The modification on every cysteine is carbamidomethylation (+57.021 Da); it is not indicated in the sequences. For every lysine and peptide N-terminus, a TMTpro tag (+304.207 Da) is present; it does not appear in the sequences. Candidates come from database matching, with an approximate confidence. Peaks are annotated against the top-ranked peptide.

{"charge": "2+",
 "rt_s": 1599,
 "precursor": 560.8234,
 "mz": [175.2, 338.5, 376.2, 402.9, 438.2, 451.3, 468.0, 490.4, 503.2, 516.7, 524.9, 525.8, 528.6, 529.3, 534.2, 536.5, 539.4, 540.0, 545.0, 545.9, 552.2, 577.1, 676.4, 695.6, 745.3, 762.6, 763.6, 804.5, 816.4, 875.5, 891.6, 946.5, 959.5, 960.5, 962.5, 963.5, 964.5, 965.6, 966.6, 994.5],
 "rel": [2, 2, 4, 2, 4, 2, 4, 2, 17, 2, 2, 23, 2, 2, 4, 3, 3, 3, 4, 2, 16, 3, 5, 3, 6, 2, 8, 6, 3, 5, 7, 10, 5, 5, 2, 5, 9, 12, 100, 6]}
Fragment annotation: y1 +R 175.2 | y7 745.3 | b1 +A 376.2 | b2 +N 490.4 | b3 +S 577.1 | b4 +V 676.4 | b5 +Q 804.5 | b6 +A 875.5 | b7 +A 946.5
Peptide call: ANSVQAAR
Confidence: highly likely, 90%
Molecular formula: C40[13C]7H82N14[15N]2O15
Error: +0.1 ppm
Intensity explained: 14%
Backbone bonds with an ion: 7 of 7
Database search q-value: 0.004
Protein: Rabphilin-3A (Rph3a, P47708)
Residues: 269-276
Species: Mus musculus
Neutral mass: 1119.632 Da
Order taken from the database: none

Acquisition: Sample source (organism): Mus musculus. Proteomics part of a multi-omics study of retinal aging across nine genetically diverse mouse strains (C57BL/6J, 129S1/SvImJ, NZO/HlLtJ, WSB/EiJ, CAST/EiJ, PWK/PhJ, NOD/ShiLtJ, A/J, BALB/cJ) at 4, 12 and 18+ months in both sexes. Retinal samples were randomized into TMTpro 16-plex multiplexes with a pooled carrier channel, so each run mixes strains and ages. Sample conditions: material: retina; mixed conditions: nine mouse strains at 4, 12 and 18 months, both sexes, plus pooled carrier channel. Protease for the digest: trypsin. The fragmentation method was CID, and the measurements were made on Orbitrap Eclipse. Expect fragment mass errors of up to 0.5 m/z.